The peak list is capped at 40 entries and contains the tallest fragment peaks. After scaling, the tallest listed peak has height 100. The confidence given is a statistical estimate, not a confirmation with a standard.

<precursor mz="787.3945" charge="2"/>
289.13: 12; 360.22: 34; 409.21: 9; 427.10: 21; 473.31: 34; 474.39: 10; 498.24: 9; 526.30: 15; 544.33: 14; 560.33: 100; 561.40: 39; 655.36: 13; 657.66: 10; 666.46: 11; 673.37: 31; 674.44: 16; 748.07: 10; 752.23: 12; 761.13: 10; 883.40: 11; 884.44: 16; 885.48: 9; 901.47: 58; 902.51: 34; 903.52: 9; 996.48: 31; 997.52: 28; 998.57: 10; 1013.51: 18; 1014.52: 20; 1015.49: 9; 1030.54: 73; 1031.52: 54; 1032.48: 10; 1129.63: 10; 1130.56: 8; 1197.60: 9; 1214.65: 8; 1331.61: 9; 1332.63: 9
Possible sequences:
1. ELSDVENNLSLANR (prob. 99%)
Mods: none
Calculated monoisotopic mass: 1572.7744 Da
Precursor mass error: +0.1 ppm
Matched intensity: 83%
Backbone bonds with an ion: 8 of 13
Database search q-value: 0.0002
Organism: Trypanosoma cruzi
What each peak is: 289.13 (y(2)), 360.22 (y(3)), 427.10 (b(4)-H2O), 473.31 (y(4)), 474.39 (y(4) 13C), 526.30 (b(5)-H2O), 544.33 (b(5)), 560.33 (y(5)), 561.40 (y(5) 13C), 655.36 (b(6)-H2O), 666.46 (y(12)++), 673.37 (y(6) or b(6)), 883.40 (b(8)-H2O), 884.44 (y(8)-NH3 or b(8)-NH3), 901.47 (y(8)), 902.51 (y(8) 13C), 996.48 (b(9)-H2O), 1013.51 (y(9)-NH3), 1014.52 (b(9)), 1015.49 (b(9) 13C), 1030.54 (y(9)), 1031.52 (y(9) 13C), 1129.63 (y(10)), 1130.56 (y(10) 13C), 1197.60 (b(11)-NH3), 1214.65 (b(11)), 1331.61 (y(12)), 1332.63 (y(12) 13C)

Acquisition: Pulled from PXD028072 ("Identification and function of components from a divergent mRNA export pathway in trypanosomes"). Sample from Trypanosoma cruzi Dm28c. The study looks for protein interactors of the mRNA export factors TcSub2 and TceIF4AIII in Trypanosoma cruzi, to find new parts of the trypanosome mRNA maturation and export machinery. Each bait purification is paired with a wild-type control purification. Sample conditions: strain: Dm28c; genotype: wild type. Digestion protease: trypsin. Acquisition was done on LTQ Orbitrap XL ETD. The fragment scans are low resolution (about ±0.5 m/z).